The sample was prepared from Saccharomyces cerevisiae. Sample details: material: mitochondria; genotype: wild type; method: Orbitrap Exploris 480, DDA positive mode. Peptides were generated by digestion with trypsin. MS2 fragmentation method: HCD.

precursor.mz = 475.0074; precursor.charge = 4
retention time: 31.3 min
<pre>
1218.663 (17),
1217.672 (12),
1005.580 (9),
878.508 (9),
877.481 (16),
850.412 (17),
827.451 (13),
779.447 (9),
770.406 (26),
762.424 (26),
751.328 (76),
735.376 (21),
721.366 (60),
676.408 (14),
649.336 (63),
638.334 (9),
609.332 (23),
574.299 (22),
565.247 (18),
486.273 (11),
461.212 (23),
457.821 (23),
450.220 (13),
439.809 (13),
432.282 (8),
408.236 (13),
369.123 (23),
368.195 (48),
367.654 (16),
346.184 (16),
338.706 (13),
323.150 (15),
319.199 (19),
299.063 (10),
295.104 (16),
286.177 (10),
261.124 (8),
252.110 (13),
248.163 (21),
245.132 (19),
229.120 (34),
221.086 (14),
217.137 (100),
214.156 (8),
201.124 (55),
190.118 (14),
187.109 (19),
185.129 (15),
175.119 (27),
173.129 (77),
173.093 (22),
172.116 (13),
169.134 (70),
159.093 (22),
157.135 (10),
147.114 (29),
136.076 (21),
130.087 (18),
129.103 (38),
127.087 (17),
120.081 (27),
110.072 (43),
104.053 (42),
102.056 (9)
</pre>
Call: IMLANHPDKGGSPFLATK (prob. 99%)
Modifications: none
Molecular formula: C85H137N23O24S
Mass error: +4.1 ppm
Explained intensity: 32%
Cleavages seen: 10 of 17
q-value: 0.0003
Fragment annotation: 147.114 [y1] | 248.163 [y2] | 319.199 [y3] | 432.282 [y4] | 676.408 [y6] | 338.706 [y6²⁺] | 877.481 [y9] | 1005.580 [y10] | 1217.672 [y12] | 609.332 [y12²⁺] | 770.406 [y15²⁺] | 245.132 [b2] | 129.103 [y1-H2O] | 130.087 [y1-NH3] | 217.137 [a2] | 286.177 [int LAT] | 323.150 [int ANH] | 104.053 [imm. M] | 110.072 [imm. H] | 120.081 [imm. F]